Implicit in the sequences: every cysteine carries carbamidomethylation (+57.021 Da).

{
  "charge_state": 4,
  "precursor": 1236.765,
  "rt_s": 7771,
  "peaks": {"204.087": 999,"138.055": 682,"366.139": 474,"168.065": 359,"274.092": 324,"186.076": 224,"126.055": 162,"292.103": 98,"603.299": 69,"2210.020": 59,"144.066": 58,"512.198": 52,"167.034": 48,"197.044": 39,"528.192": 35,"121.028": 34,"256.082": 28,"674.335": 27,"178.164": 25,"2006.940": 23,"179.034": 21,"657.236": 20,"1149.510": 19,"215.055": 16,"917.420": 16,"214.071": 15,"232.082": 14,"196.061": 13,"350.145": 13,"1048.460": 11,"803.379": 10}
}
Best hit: AVISMLNETMNEAPEETK carrying about 2936 Da of N-glycan of unsettled composition, taking the precursor as the M+1 isotope peak (90%)
Measured neutral mass: 4943.031 Da
Fragment assignments:
138.055 HexNAc fragment oxonium
144.066 HexNAc fragment oxonium
168.065 HexNAc-2H2O oxonium
186.076 HexNAc-H2O oxonium
204.087 HexNAc oxonium
274.092 NeuAc-H2O oxonium
292.103 NeuAc oxonium
366.139 HexHexNAc oxonium
512.198 HexHexNAcFuc oxonium
528.192 Hex2HexNAc oxonium
603.299 y5
657.236 HexHexNAcNeuAc oxonium
674.335 y6
803.379 y7
917.420 y8
1048.460 y9
1149.510 y10
2006.940 Y0
2210.020 Y1

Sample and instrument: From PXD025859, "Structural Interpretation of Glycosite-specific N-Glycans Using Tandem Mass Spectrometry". Conditions of this sample: organism: Mus musculus; material: brain; treatment: untreated; extract: C18 desalting, MAX then HILIC glycopeptide enrichment. Protease: trypsin. Fragmentation by HCD; spectra measured on Orbitrap Fusion Lumos.